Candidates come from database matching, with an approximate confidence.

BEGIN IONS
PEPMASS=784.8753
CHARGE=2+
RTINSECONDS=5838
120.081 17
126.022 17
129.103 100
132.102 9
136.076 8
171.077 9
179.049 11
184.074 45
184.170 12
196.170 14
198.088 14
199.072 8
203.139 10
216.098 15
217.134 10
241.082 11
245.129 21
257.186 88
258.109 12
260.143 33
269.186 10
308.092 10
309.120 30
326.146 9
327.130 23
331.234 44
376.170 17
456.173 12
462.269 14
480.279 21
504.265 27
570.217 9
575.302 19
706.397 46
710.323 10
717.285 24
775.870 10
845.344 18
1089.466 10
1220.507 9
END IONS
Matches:
1. QSQENFEPFMKAI (prob. 0.99)
Modified residues: none
Mass error: +1.3 ppm
Backbone bonds with an ion: 5 of 12
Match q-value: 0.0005
Taxon: Mus musculus
Measured neutral mass: 1567.736 Da
Residues the ladder does not order: Q1-S2, Q3-E7, P8-M10
Fragment annotation: 132.102 y1, 203.139 y2, 331.234 y3, 706.397 y6, 216.098 b2, 198.088 b2-H2O, 199.072 b2-NH3, 326.146 b3-H2O, 327.130 b3-NH3, 456.173 b4-NH3, 570.217 b5-NH3, 717.285 b6-NH3, 845.344 b7-H2O, 1089.466 b9-H2O, 1220.507 b10-H2O, 710.323 b12-H2O^2, 775.870 precursor-H2O^2, 376.170 int(PFM), 504.265 int(PFMK), 575.302 int(PFMKA), 120.081 immonium F

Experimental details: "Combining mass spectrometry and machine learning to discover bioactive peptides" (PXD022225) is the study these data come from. The origin of the sample is Mus musculus. Conditions of this sample: material: liver; strain: C57BL/KS; genotype: Lepr db/+; health: lean control; time: age 15 weeks. The workflow contained no protease digestion step. The method of fragmentation was HCD.